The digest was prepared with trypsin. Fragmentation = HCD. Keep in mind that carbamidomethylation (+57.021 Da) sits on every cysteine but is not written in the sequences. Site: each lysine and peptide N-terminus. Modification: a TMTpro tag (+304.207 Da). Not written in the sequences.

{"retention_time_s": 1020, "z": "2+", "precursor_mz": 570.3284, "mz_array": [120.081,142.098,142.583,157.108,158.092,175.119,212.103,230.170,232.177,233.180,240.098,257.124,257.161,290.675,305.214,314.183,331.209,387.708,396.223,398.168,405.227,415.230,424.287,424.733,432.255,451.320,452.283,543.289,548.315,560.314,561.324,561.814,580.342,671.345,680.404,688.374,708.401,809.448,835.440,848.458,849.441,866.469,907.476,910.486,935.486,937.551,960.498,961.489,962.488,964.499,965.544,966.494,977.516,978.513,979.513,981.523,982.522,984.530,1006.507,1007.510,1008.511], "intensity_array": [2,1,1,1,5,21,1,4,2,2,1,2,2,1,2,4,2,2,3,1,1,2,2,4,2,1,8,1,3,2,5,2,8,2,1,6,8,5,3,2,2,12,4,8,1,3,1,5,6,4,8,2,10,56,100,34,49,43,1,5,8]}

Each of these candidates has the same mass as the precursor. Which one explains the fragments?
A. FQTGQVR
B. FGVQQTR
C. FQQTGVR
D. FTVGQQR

Candidate C. The number of matched b and y ions is 7 for A, 4 for B, 11 for C and 4 for D.

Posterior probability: 0.99
Annotation:
ion	m/z
y1	175.119
b5	866.469
b3	708.401
b1	452.283
b2	580.342
b6	965.544
y6	688.374
parent-H2O++	561.324
y1-NH3	158.092
b4	809.448
y3-NH3	314.183
parent-NH3++	561.814
tag ion	305.214
y4	432.255
b5-NH3	849.441
y5	560.314
y3	331.209
y2-NH3	257.161
imm. F	120.081
b5-H2O	848.458
y4-NH3	415.230
a1	424.287
y6-NH3	671.345
y5-NH3	543.289
y1-H2O	157.108
a3	680.404